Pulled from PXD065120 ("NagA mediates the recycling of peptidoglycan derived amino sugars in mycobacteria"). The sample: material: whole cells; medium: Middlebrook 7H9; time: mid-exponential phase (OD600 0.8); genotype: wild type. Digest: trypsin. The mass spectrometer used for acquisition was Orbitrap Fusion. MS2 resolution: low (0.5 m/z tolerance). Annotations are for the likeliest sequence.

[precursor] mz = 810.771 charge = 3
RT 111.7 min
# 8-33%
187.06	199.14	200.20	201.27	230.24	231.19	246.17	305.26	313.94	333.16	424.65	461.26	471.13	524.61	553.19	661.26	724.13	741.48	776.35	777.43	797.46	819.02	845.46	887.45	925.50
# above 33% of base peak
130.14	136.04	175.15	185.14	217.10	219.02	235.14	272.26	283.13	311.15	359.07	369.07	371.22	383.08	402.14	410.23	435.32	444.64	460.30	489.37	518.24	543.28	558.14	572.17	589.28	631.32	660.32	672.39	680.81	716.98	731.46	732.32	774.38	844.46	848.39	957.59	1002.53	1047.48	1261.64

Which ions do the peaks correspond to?
175.15 = y_1+; 333.16 = y_3+; 461.26 = y_5+; 518.24 = y_6+; 589.28 = y_7+; 660.32 = y_8+; 731.46 = y_9+; 844.46 = y_10+; 957.59 = y_11+; 777.43 = b_8+; 848.39 = b_9+; 1047.48 = b_11+; 1261.64 = b_13+; 631.32 = b_13++; 680.81 = b_14++; 235.14 = a_2+; 136.04 = imm. Y; 661.26 = y_8+ isotope; 845.46 = y_10+ isotope

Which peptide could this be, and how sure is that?
YVGSAADLAAQVDVLIIAAAGGAGTR (near certain, 99%)

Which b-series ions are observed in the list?
b8, b9, b11, b13 and b14.

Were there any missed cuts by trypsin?
Missed sites: 0.